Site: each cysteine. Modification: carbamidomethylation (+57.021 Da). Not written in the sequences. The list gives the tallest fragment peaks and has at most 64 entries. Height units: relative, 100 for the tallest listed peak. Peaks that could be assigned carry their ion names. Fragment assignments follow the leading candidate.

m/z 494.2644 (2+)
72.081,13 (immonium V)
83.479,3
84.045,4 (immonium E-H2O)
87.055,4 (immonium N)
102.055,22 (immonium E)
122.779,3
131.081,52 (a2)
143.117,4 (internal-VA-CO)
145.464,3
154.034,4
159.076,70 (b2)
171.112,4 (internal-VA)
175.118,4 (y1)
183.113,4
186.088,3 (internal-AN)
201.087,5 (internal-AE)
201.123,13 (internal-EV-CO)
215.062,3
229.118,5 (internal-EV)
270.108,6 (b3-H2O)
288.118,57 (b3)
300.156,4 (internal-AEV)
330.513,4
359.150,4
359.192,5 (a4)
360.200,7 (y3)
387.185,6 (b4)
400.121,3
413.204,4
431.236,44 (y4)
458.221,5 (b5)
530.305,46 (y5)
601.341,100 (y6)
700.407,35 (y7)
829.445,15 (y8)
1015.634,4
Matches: {"SAEVAVANAR": "almost certain"}
Elemental formula: C40H70N14O15; Precursor mass error: -0.3 ppm; Explained intensity: 93%; Neutral mass: 986.514 Da; Residues whose order the peaks leave open: S1-A2, N8-A9

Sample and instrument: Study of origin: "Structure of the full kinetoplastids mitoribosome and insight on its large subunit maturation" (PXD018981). The study covers Leishmania tarentolae and Trypanosoma cruzi cruzi. Peptides were produced with trypsin as the protease. The instrument in this experiment was Q Exactive.